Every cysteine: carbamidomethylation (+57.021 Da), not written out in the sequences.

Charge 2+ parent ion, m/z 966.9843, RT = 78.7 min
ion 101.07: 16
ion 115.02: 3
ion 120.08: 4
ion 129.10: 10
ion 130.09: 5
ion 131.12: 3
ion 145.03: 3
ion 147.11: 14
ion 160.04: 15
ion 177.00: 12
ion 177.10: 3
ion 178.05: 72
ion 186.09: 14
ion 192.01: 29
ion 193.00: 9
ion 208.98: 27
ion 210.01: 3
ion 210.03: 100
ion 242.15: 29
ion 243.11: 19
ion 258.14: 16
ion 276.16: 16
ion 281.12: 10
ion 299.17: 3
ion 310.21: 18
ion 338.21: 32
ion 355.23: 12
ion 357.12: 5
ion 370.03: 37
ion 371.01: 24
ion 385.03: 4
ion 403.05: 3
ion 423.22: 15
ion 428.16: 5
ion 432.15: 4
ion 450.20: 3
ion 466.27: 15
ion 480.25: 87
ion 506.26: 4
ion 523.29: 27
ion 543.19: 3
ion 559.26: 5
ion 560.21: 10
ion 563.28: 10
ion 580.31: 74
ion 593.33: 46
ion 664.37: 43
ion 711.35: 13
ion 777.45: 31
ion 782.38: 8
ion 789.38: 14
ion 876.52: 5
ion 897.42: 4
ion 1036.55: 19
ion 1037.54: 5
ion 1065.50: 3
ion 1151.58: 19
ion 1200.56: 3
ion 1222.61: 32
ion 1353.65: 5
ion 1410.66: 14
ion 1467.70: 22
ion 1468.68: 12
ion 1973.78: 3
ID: [Gln->pyro-Glu]-QLIQGGMADCVLALGFEK 99%
PTMs: cyclisation to pyroglutamate on the N-terminus
Formula: C85H137N21O26S2
Mass error: +2.9 ppm
Intensity explained: 63%
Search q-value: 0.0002
From protein: Sterol carrier protein 2 (SCP2, A0ABI7ZBT2)
Residues: 120-137
Stretches of unproven order: Q1-I3
Peaks accounted for: y4 at 480.25 | b6 at 580.31 | y5 at 593.33 | y6 at 664.37 | y11 at 1222.61 | b3 at 338.21 | y7 at 777.45 | int IQ at 242.15 | b5 at 523.29 | y14 at 1467.70 | int QGG at 243.11 | y9 at 1036.55 | y10 at 1151.58 | a3 at 310.21 | y2-18 at 258.14 | y2 at 276.16 | immonium Q at 101.07 | b4 at 466.27 | y3 at 423.22 | y1 at 147.11 | y13 at 1410.66 | int QG at 186.09 | y15-18^2+ at 789.38 | b7 at 711.35 | int LIQ at 355.23 | y1-18 at 129.10 | b6-17 at 563.28 | b8 at 782.38 | y8 at 876.52 | y1-17 at 130.09 | y12 at 1353.65 | immonium F at 120.08 | b9 at 897.42 | b5-17 at 506.26 | int IQG at 299.17

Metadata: The specimen is from Felis catus. Sample details: strain: domestic short hair; material: kidney; health: AA amyloidosis with renal failure; setting: animal shelter. The digesting enzyme was trypsin. MS instrument: Q Exactive | fragmentation: HCD.